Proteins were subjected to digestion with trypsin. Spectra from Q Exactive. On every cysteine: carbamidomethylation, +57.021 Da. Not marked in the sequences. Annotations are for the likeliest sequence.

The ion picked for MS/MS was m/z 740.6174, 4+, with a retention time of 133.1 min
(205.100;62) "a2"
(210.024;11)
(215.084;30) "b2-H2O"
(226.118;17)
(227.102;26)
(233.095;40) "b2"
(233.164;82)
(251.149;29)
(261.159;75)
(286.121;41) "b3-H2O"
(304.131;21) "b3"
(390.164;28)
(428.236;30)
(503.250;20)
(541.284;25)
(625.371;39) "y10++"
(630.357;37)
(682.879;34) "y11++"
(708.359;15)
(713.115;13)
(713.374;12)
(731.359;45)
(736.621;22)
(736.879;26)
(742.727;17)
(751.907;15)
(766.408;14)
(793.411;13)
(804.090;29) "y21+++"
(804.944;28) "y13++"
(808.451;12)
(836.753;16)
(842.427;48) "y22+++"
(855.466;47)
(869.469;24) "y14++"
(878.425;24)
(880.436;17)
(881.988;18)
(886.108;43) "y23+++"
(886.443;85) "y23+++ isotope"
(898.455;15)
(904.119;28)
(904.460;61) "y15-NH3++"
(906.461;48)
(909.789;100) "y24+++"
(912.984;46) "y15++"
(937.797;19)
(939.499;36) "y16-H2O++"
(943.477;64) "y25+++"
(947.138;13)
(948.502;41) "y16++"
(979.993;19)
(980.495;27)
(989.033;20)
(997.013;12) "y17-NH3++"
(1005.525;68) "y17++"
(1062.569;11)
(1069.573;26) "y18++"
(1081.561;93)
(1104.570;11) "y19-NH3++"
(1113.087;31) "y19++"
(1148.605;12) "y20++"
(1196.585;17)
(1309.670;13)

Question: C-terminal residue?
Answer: Arginine, symbol R.

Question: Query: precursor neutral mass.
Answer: 2958.440 Da, from (m/z − 1.00728) × 4.

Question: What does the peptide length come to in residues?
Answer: 26 residues in total.

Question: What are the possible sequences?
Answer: MTAMDNASKNASEMIDKLTLTFNRTR 0.99
Probable co-eluting peptide: FLFPEYILDPEPQPTREK, charge 3, m/z 740.38; its peaks: 261.159 b2; 630.357 y5; 855.466 y7; 1081.561 y9; 1196.585 y10; 1309.670 y11